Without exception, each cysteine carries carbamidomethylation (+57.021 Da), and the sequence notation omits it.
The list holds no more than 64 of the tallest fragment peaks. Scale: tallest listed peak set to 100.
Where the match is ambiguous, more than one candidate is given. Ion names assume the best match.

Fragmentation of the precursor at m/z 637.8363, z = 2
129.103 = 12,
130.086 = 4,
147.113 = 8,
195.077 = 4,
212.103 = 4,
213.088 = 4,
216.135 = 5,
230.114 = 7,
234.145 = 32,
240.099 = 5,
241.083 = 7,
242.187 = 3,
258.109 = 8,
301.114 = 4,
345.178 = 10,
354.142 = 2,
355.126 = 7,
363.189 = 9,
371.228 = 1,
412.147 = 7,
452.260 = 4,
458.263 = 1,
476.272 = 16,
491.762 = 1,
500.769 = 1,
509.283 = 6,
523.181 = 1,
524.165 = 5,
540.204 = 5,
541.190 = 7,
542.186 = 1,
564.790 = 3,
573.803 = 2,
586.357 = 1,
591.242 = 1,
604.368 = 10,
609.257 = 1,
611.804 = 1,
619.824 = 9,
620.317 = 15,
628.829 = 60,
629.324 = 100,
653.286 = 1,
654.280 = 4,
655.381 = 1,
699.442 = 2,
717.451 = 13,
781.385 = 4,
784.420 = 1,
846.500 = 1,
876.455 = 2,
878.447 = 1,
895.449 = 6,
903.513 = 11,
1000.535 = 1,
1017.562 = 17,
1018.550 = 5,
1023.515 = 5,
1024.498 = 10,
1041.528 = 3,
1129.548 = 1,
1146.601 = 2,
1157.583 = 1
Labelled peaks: [(147.113, "y1"), (234.145, "y2"), (363.189, "y3"), (476.272, "y4"), (604.368, "y5"), (717.451, "y6"), (846.500, "y7"), (903.513, "y8"), (452.260, "y8(2+)"), (1017.562, "y9"), (509.283, "y9(2+)"), (1146.601, "y10"), (573.803, "y10(2+)"), (258.109, "b2"), (1041.528, "b9"), (129.103, "y1-18"), (130.086, "y1-17"), (216.135, "y2-18"), (345.178, "y3-18"), (458.263, "y4-18"), (586.357, "y5-18"), (699.442, "y6-18"), (1000.535, "y9-17"), (500.769, "y9-17(2+)"), (240.099, "b2-18"), (241.083, "b2-17"), (354.142, "b3-18"), (355.126, "b3-17"), (412.147, "b4-17"), (540.204, "b5-18"), (541.190, "b5-17"), (653.286, "b6-18"), (654.280, "b6-17"), (781.385, "b7-18"), (895.449, "b8-17"), (1023.515, "b9-18"), (1024.498, "b9-17"), (230.114, "a2"), (628.829, "precursor-18(2+)"), (629.324, "precursor-17(2+)"), (242.187, "LK internal"), (301.114, "ENG internal"), (371.228, "ELK internal")]
Ranking:
1. QENGELKIESK (99%)
Modified residues: none
Molecular formula: C53H91N15O21
Theoretical neutral mass: 1273.6514 Da
Mass error: +5.2 ppm
Intensity explained: 87%
Observed mass: 1273.658 Da
Residues the ladder does not order: none

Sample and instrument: The sample is from Homo sapiens. Method used for fragmentation: HCD.